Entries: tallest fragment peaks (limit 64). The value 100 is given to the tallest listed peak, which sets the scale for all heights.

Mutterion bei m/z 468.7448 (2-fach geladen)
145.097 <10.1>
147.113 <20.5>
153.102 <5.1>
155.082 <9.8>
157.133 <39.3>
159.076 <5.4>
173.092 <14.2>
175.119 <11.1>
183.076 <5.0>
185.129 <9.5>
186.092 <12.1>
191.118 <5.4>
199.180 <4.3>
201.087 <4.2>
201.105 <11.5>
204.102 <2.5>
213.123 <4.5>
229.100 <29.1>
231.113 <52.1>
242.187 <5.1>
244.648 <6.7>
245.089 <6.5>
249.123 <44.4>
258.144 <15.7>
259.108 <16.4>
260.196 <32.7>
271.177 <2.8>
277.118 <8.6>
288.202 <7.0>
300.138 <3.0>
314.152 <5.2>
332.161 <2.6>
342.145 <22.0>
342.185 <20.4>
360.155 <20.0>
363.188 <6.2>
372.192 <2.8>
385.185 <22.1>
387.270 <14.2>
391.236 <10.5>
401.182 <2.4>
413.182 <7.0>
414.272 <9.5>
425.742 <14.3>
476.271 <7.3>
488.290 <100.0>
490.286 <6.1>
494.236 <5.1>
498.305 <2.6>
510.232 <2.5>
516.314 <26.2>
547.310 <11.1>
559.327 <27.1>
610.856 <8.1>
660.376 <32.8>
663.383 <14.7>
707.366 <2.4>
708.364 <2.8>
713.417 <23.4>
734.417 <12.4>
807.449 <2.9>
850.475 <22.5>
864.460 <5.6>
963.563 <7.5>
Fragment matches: y1 (147.113); y2-H2O (242.187); y4++ (244.648); a2 (249.123); b2-H2O (259.108); y2 (260.196); b2 (277.118); int. APM (300.138); int. PML (342.185); b3-H2O (360.155); y3 (391.236); int. TAPM (401.182); y4 (488.290); y5 (559.327); y6 (660.376); y7 (807.449)
Interpretation: EFTAPMLK
P(correct): 99%
Next best: none in contention
Modified residues: none | Monoisotopic mass: 935.4786 Da | Error: -3.8 ppm | Explained intensity: 40% | Cleavages seen: 7 of 7 | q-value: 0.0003 | Protein match: Elongation factor G 1 (fusA1, Q6MJ13) | Position in protein: 539-546 | Protein's organism: Bdellovibrio bacteriovorus | Order not fixed by the main ion series: none
Likely also present: EAAFEVLR, 2+, precursor 467.75. Ions: y1 (175.119); b2 (201.087); y2 (288.202); y3 (387.270); y4 (516.314); y5 (663.383); y6 (734.417)

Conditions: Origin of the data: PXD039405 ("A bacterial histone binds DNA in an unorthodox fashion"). Sample conditions: organism: Bdellovibrio bacteriovorus; material: cells; extract: whole cell extract; method: Q Exactive, HCD, 120 min gradient. Digested with trypsin. MS/MS fragmentation: HCD.